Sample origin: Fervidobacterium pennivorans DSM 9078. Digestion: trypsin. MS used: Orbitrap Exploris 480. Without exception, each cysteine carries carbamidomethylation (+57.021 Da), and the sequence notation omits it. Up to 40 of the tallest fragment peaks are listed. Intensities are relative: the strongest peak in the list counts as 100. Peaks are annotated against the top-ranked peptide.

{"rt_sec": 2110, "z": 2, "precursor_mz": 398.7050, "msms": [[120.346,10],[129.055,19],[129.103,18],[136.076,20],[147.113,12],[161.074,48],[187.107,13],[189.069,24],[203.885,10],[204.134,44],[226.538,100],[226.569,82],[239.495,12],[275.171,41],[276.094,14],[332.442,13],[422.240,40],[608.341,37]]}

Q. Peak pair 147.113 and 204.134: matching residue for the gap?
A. Observed difference: 57.021. Matching residue: glycine (G). Residue mass: 57.021.

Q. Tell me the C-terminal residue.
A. Lysine, symbol K.

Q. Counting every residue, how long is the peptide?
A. It has 8 residues.

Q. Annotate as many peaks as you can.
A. [(147.113, "y1 +K"), (204.134, "y2 +G"), (275.171, "y3 +A"), (422.240, "y4 +F"), (608.341, "y6 +SV"), (189.069, "b2 +GM"), (129.103, "y1-18"), (187.107, "y2-17"), (161.074, "a2")]

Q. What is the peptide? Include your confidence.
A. {"GMSVFAGK": "99%"}

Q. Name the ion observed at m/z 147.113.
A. Ion: y1. m/z: 147.113. Corresponds to the last residue (K), charge 1+.

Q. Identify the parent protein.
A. Zn-dependent protease-like protein (Ferpe_1909, H9UEL5), residues 262 to 269.